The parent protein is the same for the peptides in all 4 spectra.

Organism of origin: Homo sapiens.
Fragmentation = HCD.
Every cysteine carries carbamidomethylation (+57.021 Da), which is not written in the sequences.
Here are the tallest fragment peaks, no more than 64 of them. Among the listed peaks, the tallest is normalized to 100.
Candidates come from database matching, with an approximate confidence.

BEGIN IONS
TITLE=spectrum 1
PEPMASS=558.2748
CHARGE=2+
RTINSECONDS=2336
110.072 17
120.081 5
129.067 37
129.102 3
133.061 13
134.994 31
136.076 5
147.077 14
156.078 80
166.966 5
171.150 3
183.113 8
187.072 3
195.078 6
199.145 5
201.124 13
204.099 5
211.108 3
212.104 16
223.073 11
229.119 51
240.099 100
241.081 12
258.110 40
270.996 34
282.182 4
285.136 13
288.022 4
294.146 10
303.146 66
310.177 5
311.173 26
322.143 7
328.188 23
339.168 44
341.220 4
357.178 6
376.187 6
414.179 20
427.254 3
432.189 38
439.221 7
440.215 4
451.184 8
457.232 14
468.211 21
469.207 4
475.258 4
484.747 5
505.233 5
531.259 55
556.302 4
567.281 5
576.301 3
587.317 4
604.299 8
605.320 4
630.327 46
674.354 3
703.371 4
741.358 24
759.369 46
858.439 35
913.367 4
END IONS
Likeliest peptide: EQVEVVEFH
Posterior probability: 99%
Also possible: none close
Ion assignments:
  240.099 b2-H2O
  156.078 y1
  303.146 y2
  531.259 y4
  229.119 internal VE
  759.369 y6
  630.327 y5
  339.168 b3-H2O
  258.110 b2
  432.189 y3
  858.439 y7
  741.358 y6-H2O
  328.188 internal VEV
  468.211 b4-H2O
  414.179 y3-H2O
  110.072 immonium H
  457.232 internal EVVE
  285.136 y2-H2O
  201.124 internal VE-CO
  241.081 b2-NH3
  357.178 b3
  376.187 internal VEF
  567.281 b5-H2O
  484.747 y8-H2O^2
  120.081 immonium F
  310.177 internal VEV-H2O
  199.145 internal VV
  475.258 internal VVEF
  211.108 internal VE-H2O
  171.150 internal VV-CO
  427.254 internal VEVV

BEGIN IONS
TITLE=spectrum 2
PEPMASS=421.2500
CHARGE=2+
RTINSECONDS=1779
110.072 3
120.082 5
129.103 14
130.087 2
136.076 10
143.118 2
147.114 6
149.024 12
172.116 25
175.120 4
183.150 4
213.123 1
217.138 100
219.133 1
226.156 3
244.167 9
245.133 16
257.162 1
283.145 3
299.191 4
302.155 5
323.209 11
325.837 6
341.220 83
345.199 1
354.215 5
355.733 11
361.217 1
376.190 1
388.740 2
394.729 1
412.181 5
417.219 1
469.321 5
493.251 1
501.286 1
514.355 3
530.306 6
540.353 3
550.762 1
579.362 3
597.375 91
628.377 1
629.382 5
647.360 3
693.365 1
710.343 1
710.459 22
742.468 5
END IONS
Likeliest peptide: MLGAKPPK
Posterior probability: 90%
Also possible: none close
Ion assignments:
  217.138 a2
  597.375 y6
  341.220 y3
  710.459 y7
  245.133 b2
  129.103 y1-H2O
  355.733 y7^2
  323.209 y3-H2O
  244.167 y2
  147.114 y1
  354.215 internal GAKP
  469.321 y4
  302.155 b3
  299.191 y6^2
  540.353 y5
  226.156 y2-H2O
  130.087 y1-NH3
  501.286 b5
  257.162 internal GAK

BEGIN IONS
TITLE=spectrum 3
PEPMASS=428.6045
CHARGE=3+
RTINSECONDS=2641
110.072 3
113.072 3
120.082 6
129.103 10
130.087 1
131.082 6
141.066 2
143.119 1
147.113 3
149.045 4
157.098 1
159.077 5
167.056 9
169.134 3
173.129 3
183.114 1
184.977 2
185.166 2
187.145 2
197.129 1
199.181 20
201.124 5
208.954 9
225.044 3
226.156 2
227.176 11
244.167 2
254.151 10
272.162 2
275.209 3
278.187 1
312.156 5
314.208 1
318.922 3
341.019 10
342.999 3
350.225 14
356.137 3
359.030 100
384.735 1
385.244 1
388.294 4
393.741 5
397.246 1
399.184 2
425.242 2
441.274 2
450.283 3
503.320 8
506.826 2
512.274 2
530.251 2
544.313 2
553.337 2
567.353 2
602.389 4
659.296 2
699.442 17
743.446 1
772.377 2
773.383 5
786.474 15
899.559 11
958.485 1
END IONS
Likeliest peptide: GTLILSPVDIKK
Posterior probability: 99%
Also possible: none close
Ion assignments:
  699.442 y6
  786.474 y7
  350.225 y6^2
  899.559 y8
  254.151 b3-H2O
  129.103 y1-H2O
  503.320 y4
  131.082 a2
  393.741 y7^2
  312.156 internal PVD
  159.077 b2
  388.294 y3
  602.389 y5
  275.209 y2
  450.283 y8^2
  147.113 y1
  272.162 b3
  425.242 internal PVDI
  567.353 b6-H2O
  244.167 a3
  141.066 b2-H2O
  441.274 y8-H2O^2
  553.337 internal PVDIK
  506.826 y9^2
  314.208 internal ILS
  385.244 b4
  397.246 internal LSPV
  130.087 y1-NH3
  384.735 y7-H2O^2

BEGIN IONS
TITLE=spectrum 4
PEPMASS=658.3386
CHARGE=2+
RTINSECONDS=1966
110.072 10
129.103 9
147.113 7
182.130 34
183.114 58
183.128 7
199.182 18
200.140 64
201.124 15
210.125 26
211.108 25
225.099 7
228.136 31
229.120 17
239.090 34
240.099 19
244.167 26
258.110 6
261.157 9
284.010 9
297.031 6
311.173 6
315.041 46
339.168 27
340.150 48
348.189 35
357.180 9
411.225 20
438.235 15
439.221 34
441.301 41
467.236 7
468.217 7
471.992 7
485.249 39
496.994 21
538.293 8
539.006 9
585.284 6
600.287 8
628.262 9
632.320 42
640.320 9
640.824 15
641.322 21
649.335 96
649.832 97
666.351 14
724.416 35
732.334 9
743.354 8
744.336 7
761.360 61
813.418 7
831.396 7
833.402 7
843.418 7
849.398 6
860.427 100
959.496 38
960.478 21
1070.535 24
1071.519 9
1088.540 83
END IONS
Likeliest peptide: QVEVVEFHSNK
Posterior probability: 99%
Also possible: none close
Ion assignments:
  860.427 y7
  649.832 p-NH3^2
  649.335 p-H2O^2
  1088.540 y9
  200.140 a2
  761.360 y6
  340.150 b3-NH3
  632.320 y5
  485.249 y4
  959.496 y8
  348.189 y3
  439.221 b4-NH3
  228.136 b2
  339.168 b3-H2O
  210.125 b2-H2O
  211.108 b2-NH3
  1070.535 y9-H2O
  229.120 internal VE
  438.235 b4-H2O
  201.124 internal VE-CO
  666.351 b6-H2O
  110.072 immonium H
  129.103 y1-H2O
  261.157 y2
  357.180 b3
  1071.519 y9-NH3
  743.354 y6-H2O
  538.293 b5-NH3
  467.236 y4-H2O
  147.113 y1
  744.336 y6-NH3
  813.418 b7-H2O
  225.099 internal HS
  468.217 y4-NH3
  585.284 b10^2

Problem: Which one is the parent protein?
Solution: 40S small subunit processome assembly factor 1 (FSAF1, Q8NDD1).

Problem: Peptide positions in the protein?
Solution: EQVEVVEFH (126-134), QVEVVEFHSNK (127-137), MLGAKPPK (198-205), GTLILSPVDIKK (274-285).

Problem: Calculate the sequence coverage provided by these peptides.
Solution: The covered part amounts to 32 of 293 residues (11%).